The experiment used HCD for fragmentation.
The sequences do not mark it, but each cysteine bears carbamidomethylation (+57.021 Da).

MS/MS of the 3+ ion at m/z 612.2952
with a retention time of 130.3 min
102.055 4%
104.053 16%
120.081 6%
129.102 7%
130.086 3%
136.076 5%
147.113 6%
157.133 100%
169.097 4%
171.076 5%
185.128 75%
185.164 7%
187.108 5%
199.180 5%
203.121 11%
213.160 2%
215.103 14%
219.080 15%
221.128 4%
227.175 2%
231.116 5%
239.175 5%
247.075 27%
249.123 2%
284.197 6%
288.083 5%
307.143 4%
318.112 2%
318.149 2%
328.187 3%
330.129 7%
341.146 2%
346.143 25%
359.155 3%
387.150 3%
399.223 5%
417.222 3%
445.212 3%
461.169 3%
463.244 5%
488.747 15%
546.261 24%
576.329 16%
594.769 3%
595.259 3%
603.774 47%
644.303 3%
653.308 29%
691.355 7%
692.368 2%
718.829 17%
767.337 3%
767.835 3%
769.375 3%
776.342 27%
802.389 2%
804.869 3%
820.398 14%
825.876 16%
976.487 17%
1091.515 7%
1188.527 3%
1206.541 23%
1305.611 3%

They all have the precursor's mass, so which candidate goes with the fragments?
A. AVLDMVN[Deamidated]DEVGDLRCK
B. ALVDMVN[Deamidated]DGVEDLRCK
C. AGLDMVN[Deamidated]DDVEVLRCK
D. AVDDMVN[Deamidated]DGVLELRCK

Answer: B, ALVDMVN[Deamidated]DGVEDLRCK. b and y ions matched in the spectrum: 17 for A, 20 for B, 4 for C and 4 for D.

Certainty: near certain
Fragment ions: 102.055 -> Imm-E, 104.053 -> Imm-M, 129.102 -> y(1)-H2O, 130.086 -> y(1)-NH3, 147.113 -> y(1), 157.133 -> a(2), 185.128 -> b(2), 185.164 -> internal LV-CO, 187.108 -> internal VD-CO, 203.121 -> internal MV-CO, 213.160 -> internal LV, 215.103 -> internal VD, 219.080 -> internal DM-CO, 231.116 -> internal MV, 247.075 -> internal DM, 284.197 -> b(3), 288.083 -> internal N[Deamidated]DG, 307.143 -> y(2), 328.187 -> internal LVD, 330.129 -> internal VN[Deamidated]D, 346.143 -> internal VDM, 387.150 -> internal VN[Deamidated]DG, 399.223 -> b(4), 445.212 -> internal VDMV, 461.169 -> internal DMVN[Deamidated], 463.244 -> y(3), 488.747 -> y(8)^2+, 546.261 -> y(9)^2+, 576.329 -> y(4), 594.769 -> y(10)-H2O^2+, 595.259 -> y(10)-NH3^2+, 603.774 -> y(10)^2+, 644.303 -> y(11)-H2O^2+, 653.308 -> y(11)^2+, 691.355 -> y(5), 718.829 -> y(12)^2+, 767.337 -> y(13)-H2O^2+, 767.835 -> y(13)-NH3^2+, 776.342 -> y(13)^2+, 802.389 -> y(6)-H2O, 820.398 -> y(6), 825.876 -> y(14)^2+, 976.487 -> y(8), 1091.515 -> y(9), 1188.527 -> y(10)-H2O, 1206.541 -> y(10), 1305.611 -> y(11)